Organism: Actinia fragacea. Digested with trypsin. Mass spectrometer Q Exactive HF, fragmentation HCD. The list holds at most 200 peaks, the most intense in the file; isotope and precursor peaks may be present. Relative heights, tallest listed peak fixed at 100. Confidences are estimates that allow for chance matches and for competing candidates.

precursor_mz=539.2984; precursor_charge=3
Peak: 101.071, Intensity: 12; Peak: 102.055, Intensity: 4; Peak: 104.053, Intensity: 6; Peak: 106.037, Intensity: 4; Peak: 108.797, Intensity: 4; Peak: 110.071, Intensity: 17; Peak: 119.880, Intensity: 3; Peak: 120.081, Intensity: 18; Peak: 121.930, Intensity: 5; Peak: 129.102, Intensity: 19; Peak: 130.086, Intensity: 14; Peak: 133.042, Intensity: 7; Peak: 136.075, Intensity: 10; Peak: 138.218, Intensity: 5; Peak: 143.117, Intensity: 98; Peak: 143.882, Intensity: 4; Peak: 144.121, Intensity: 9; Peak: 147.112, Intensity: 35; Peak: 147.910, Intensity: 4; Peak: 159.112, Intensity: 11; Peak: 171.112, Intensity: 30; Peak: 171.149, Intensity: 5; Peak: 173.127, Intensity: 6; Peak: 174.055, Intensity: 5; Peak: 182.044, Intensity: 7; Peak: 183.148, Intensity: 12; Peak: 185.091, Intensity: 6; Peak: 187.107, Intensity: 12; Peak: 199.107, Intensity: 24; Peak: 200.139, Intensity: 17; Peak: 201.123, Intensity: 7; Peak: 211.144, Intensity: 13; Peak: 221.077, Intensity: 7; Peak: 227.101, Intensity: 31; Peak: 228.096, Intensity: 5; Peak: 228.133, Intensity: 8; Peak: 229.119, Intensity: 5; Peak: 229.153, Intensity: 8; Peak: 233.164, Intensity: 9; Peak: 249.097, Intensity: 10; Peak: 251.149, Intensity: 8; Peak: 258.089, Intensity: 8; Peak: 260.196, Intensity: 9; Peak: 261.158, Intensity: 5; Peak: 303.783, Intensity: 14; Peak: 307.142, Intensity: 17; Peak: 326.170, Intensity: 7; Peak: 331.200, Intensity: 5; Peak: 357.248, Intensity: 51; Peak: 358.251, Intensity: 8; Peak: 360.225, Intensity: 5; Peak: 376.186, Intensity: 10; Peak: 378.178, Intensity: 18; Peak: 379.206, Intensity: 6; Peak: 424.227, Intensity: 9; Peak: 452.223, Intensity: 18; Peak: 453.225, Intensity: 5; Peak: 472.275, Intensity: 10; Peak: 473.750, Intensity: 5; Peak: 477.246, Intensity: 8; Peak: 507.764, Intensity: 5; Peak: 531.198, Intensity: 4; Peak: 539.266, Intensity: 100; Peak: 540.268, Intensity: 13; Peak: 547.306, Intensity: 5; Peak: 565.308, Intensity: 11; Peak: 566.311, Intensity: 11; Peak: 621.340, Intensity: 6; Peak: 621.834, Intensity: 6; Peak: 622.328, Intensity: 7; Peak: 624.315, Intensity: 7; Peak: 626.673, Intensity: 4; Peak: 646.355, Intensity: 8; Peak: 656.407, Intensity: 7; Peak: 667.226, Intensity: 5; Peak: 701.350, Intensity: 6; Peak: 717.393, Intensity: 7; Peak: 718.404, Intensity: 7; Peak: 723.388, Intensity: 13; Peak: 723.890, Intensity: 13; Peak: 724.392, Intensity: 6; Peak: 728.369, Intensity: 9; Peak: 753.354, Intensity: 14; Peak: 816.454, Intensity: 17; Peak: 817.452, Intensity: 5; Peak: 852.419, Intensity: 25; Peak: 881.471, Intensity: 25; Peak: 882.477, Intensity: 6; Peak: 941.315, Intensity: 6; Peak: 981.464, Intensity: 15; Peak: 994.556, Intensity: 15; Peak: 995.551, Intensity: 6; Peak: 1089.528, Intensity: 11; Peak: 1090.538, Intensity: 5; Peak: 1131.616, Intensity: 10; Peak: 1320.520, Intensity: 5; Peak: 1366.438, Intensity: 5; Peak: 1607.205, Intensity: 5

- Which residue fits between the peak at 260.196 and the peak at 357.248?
  That is a gap of 97.052, so it matches proline (P) (residue mass 97.053).

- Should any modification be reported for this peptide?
  No, none.

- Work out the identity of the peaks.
  - 147.11: y(1) +K
- 260.20: y(2) +L
- 357.25: y(3) +P
- 472.28: y(4) +D
- 718.40: y(6) +FV
- 881.47: y(7) +Y
- 994.56: y(8) +I
- 1131.62: y(9) +H
- 566.31: y(9)²⁺
- 723.39: y(12)²⁺ +SVQ
- 171.11: b(2) +AV
- 622.33: b(6)
- 129.10: y(1)-H2O
- 130.09: y(1)-NH3
- 621.34: y(10)-H2O²⁺
- 143.12: a(2)
- 326.17: internal-DPL
- 379.21: internal-QHI
- 452.22: internal-SVQH
- 101.07: imm Q
- 110.07: imm H
- 120.08: imm F
- 136.08: imm Y
- 144.12: a(2) iso1
- 358.25: y(3) iso1
- 453.23: internal-SVQH iso1
- 723.89: y(12)²⁺ iso1
- 724.39: y(12)²⁺ iso2
- 882.48: y(7) iso1
- 995.55: y(8) iso1

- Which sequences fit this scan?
  AVSVQHIYFVDPLK (confidence 0.99)

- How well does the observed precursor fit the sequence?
  Calculated m/z 539.2996 implies an error of -2.2 ppm.

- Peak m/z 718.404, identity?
  Assignment for m/z 718.404: y(6), i.e. the last 6 residues (FVDPLK), charge 1+.

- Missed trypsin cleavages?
  No missed cleavages.